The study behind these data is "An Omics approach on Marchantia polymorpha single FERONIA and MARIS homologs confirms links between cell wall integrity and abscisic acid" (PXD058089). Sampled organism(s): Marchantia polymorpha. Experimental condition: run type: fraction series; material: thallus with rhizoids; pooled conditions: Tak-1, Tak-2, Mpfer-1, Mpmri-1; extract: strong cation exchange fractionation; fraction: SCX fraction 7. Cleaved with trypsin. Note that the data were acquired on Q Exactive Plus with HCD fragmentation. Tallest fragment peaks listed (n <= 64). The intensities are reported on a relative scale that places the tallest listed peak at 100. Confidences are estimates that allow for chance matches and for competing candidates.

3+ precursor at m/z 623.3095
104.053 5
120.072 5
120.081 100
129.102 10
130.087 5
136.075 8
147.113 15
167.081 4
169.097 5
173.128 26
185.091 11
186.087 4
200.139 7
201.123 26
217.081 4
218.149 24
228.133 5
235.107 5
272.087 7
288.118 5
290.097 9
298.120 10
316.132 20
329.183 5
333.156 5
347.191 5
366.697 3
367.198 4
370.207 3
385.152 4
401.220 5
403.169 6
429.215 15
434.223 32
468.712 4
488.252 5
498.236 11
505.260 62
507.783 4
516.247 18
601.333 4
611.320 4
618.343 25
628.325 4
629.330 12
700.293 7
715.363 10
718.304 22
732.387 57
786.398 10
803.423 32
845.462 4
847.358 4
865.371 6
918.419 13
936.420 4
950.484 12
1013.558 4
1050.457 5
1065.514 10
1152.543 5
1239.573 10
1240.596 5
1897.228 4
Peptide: ISPSMLSSDFANLASEAK - firm
Mods: none | Calculated monoisotopic mass: 1866.9033 Da | Precursor mass error: +1.8 ppm | Share of listed intensity explained: 85% | Backbone bonds with an ion: 14 of 17 | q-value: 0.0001 | Order taken from the database: I1-S2, P3-M5
Fragment assignments:
104.05  immonium M
120.08  immonium F
129.10  y1-H2O
130.09  y1-NH3
147.11  y1
167.08  internal SP-H2O
173.13  a2
185.09  internal SP
186.09  internal AN
200.14  y2-H2O
201.12  b2
217.08  internal SE
218.15  y2
228.13  internal NL
272.09  internal SSD-H2O
288.12  internal ASE
290.10  internal SSD
298.12  internal PSM-H2O
316.13  internal PSM
329.18  y3-H2O
333.16  internal FAN
347.19  y3
366.70  y7(2+)
367.20  b4-H2O
370.21  internal ANLA
429.22  internal PSML
434.22  y4
488.25  a5
498.24  b5-H2O
505.26  y5
516.25  b5
601.33  a6
611.32  b6-H2O
618.34  y6
629.33  b6
715.36  y7-NH3
732.39  y7
786.40  y8-NH3
803.42  y8
918.42  b9
950.48  y9
1065.51  y10
1152.54  y11
1239.57  y12